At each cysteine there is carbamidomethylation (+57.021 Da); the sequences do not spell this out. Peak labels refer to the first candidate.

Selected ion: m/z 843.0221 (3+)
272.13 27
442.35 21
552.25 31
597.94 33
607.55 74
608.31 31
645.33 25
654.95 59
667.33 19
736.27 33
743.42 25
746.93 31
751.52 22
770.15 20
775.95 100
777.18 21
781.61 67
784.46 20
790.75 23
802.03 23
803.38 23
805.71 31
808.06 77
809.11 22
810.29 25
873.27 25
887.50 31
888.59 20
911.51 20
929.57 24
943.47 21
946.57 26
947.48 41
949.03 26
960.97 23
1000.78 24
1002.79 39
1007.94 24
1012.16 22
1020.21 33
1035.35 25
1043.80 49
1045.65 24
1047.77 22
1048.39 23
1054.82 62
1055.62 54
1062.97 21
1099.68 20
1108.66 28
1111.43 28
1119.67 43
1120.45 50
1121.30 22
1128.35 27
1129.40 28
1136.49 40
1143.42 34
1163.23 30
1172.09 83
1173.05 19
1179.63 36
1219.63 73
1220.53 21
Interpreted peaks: 272.13: y(2); 751.52: y(6); 911.51: y(7); 597.94: y(9)++; 654.95: y(11)++; 790.75: y(14)++; 1111.43: y(19)++; 736.27: b(5); 1120.45: b(9); 1219.63: b(10); 667.33: b(12)++; 1128.35: b(19)++; 1012.16: b(17)-H2O++; 1121.30: b(9) iso1; 1220.53: b(10) iso1
Suggested sequence: (fo)-NYCRNPDGDVGGPWCYTTNPR
Match confidence: 35%
Next best: other, 65%
Observed mass: 2526.044 Da

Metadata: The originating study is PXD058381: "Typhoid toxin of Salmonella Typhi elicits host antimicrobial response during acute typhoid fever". Species: Homo sapiens. Plasma proteomics of human participants challenged with wild-type toxigenic or toxin-negative Salmonella Typhi, compared with uninfected baseline samples. The study asks which host proteins are released in response to typhoid toxin during bacteraemia. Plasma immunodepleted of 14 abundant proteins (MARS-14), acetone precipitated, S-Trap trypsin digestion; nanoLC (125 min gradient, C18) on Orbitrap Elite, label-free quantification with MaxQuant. Sample conditions: material: blood plasma, immunodepleted of 14 abundant proteins. enzyme=trypsin. How were the spectra acquired? On LTQ Orbitrap Elite, using CID. Expect fragment mass errors of up to 0.5 m/z.